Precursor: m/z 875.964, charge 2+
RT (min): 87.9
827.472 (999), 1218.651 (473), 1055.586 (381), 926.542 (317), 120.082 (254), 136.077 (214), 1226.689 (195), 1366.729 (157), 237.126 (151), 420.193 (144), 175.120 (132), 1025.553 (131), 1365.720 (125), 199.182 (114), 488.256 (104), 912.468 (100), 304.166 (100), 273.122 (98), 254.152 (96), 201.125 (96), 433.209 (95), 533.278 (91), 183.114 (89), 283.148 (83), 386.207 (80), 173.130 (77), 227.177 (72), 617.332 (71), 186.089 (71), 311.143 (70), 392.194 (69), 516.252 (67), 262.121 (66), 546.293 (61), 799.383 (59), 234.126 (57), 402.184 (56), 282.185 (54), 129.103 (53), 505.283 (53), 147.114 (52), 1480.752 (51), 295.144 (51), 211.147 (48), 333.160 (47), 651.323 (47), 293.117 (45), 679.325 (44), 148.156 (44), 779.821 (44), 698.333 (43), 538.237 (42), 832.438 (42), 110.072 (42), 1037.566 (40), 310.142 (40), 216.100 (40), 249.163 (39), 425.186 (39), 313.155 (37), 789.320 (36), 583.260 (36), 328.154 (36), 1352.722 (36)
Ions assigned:
ion	m/z
y1	175.120
y2	304.166
y3	433.209
y4	546.293
y5	617.332
y7	827.472
y8	926.542
y9	1055.586
y10	1218.651
y11	1365.720
b2	201.125
b4	386.207
b5	533.278
y9-H2O	1037.566
b2-H2O	183.114
b3-H2O	254.152
b5-NH3	516.252
a2	173.130
a5	505.283
int AN	186.089
int PL	211.147
int NF-CO	234.126
int NF	262.121
int SAN	273.122
int PLA	282.185
int FY-CO	283.148
int YE	293.117
int FY	311.143
int ANF	333.160
int SANF	420.193
int NFY	425.186
immonium F	120.082
immonium Y	136.077
y11 iso1	1366.729
Possible peptides: {"ISANFYEVPLAIEER": "99%"}
Backbone bonds with an ion: 11 of 14 | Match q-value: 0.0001 | Measured neutral mass: 1749.913 Da | Order not shown by the fragments: I1-S2, A3-N4, P9-L10

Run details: Digest: trypsin. The fragmentation method was HCD, and the measurements were made on Orbitrap Fusion.